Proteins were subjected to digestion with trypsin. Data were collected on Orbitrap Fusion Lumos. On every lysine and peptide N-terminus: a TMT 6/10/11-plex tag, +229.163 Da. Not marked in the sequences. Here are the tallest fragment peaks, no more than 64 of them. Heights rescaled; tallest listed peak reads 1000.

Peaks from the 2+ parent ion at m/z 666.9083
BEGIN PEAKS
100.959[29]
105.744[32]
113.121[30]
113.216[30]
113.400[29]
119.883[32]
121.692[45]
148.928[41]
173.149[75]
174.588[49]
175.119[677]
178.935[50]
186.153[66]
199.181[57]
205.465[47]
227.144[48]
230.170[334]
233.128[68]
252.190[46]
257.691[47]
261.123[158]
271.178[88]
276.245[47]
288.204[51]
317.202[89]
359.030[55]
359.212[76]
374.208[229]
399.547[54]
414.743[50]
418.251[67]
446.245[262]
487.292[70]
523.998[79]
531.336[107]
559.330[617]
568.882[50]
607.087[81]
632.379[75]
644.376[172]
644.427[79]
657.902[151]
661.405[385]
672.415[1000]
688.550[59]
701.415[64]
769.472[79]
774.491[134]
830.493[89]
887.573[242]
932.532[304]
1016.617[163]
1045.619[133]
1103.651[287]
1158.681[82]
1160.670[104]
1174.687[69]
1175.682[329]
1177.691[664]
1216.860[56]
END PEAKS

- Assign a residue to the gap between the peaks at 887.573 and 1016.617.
  The separation is 129.044, consistent with glutamate (E) at residue mass 129.043.

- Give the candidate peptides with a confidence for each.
  SELIPYLIR (prob. 0.99)

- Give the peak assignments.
  175.119 [y(1)]; 230.170 [cleaved tag]; 233.128 [int. PY-CO]; 261.123 [int. PY]; 271.178 [y(2)-NH3]; 288.204 [y(2)]; 317.202 [b(1)]; 374.208 [int. IPY]; 418.251 [a(2)]; 446.245 [b(2)]; 487.292 [int. LIPY]; 531.336 [a(3)]; 559.330 [b(3)]; 644.376 [y(5)-NH3]; 657.902 [p-H2O(2+)]; 661.405 [y(5)]; 672.415 [b(4)]; 769.472 [b(5)]; 774.491 [y(6)]; 887.573 [y(7)]; 932.532 [b(6)]; 1016.617 [y(8)]; 1045.619 [b(7)]

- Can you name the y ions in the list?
  y1, y2, y5, y6, y7 and y8.

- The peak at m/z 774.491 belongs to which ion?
  m/z 774.491: y(6), the last 6 residues (IPYLIR), charge 1+.

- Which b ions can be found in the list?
  b1, b2, b3, b4, b5, b6 and b7.